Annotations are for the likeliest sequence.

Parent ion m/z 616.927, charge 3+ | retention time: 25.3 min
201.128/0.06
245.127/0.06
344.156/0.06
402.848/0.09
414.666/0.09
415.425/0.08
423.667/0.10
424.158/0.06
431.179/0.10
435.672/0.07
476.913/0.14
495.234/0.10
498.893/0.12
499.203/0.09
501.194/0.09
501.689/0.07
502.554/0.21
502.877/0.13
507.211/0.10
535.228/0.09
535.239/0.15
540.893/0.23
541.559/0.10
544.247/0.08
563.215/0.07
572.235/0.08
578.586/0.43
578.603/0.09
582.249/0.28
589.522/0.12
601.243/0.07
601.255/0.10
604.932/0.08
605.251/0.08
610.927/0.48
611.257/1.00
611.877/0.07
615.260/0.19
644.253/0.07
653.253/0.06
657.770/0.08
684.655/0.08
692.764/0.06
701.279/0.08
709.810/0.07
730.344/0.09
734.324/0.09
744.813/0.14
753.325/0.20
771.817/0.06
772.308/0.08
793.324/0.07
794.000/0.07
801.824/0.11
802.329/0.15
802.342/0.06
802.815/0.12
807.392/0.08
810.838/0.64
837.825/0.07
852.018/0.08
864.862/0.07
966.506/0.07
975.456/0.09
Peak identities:
611.26  precursor-NH3^3+
810.84  y13^2+
610.93  precursor-H2O^3+
578.59  y14^3+
540.89  y13^3+
502.55  y12^3+
753.33  y12^2+
802.33  y13-NH3^2+
744.81  y12-NH3^2+
431.18  b4
734.32  y6
709.81  y11^2+
563.22  y9-NH3^2+
245.13  y2-NH3
Proposed sequence: DIDSLYEQLNGDWSR + a calcium ion in place of two protons (+37.947 Da) (site open) 40%

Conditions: The study covers Pichia kudriavzevii and Pichia kluyveri. Sample details: material: cells from culture; treatment: mono-culture. Cleavage enzyme: trypsin. Instrument used: timsTOF Pro.